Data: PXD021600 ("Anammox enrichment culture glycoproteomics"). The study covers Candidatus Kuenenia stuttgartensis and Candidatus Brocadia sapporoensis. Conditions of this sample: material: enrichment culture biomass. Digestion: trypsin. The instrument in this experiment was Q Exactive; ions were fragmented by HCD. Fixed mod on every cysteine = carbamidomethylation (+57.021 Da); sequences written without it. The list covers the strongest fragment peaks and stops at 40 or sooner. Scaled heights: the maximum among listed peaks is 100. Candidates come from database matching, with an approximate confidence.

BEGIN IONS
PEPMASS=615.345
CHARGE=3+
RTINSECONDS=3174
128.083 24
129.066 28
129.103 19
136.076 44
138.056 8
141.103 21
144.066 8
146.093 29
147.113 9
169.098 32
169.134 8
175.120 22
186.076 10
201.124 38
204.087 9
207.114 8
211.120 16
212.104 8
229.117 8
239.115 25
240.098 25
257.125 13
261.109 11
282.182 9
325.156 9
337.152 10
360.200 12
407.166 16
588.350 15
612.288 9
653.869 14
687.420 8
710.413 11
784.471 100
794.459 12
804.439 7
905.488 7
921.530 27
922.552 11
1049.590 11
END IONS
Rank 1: QQPALSGLQHPVATLQR
Match confidence: confident
Modifications: none
Calculated mass: 1843.0064 Da
Cleavages seen: 9 of 16
Residues whose order the peaks leave open: P3-A4, S6-L8, A13-Q16
Ions assigned:
mz,ion
175.120,y(1) +R
588.350,y(5)
687.420,y(6) +V
784.471,y(7) +P
921.530,y(8) +H
1049.590,y(9) +Q
653.869,y(12)^2 +SGL
710.413,y(13)^2 +L
794.459,y(15)^2 +PA
257.125,b(2) +QQ
239.115,b(2)-H2O
240.098,b(2)-NH3
337.152,b(3)-NH3
905.488,b(9)-H2O
141.103,internal-PA-CO
169.098,internal-PA
201.124,internal-LS
282.182,internal-PAL